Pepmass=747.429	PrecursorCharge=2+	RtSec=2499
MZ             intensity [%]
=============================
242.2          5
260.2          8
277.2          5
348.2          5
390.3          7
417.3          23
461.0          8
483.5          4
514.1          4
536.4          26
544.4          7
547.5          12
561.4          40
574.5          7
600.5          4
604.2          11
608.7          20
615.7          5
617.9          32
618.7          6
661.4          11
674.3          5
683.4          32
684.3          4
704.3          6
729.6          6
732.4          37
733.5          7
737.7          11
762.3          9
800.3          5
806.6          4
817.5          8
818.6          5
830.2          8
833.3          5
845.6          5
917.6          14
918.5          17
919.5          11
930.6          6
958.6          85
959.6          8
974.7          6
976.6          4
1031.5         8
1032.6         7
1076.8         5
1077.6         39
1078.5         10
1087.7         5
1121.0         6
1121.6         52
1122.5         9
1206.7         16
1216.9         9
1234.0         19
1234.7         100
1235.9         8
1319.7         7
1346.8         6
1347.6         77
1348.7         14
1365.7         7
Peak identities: 260.2 is y2; 536.4 is y4; 1077.6 is y9; 417.3 is b3; 661.4 is b5; 732.4 is b6; 958.6 is b8; 1121.6 is b9; 561.4 is b9 2+; 1234.7 is b10; 1347.6 is b11; 242.2 is y2-H2O; 930.6 is a8; 1206.7 is a10; 1319.7 is a11; 733.5 is b6 iso1; 959.6 is b8 iso1; 1078.5 is y9 iso1; 1122.5 is b9 iso1; 1235.9 is b10 iso1; 1348.7 is b11 iso1
Shortlist:
#1 LFRPFAPEYLLK, firm, 99%
PTMs: none; Explained intensity: 61%; Bond coverage: 7 of 11; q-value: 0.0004; Protein: Pyruvate:ferredoxin oxidoreductase (nifJ, A0A1F2PLS7)

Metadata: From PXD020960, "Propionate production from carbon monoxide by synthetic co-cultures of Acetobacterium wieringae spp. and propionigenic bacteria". Organisms in this study: Acetobacterium wieringae and Anaerotignum neopropionicum DSM 3847. The sample: strain: Acetobacterium wieringae strain JM + Anaerotignum neopropionicum DSM 3847; material: cell pellet; treatment: carbon monoxide with 20 mM acetate; medium: basal medium with 1 mM formate, 0.1 g/L yeast extract, 20 mM acetate, CO/N2/CO2 (50:30:20) headspace; time: day 15; extract: SDS lysate, in-gel trypsin digest; fraction: gel slice 1. enzyme=trypsin. Fragment spectra were generated by CID and measured on LTQ Orbitrap. Expect fragment mass errors of up to 0.5 m/z.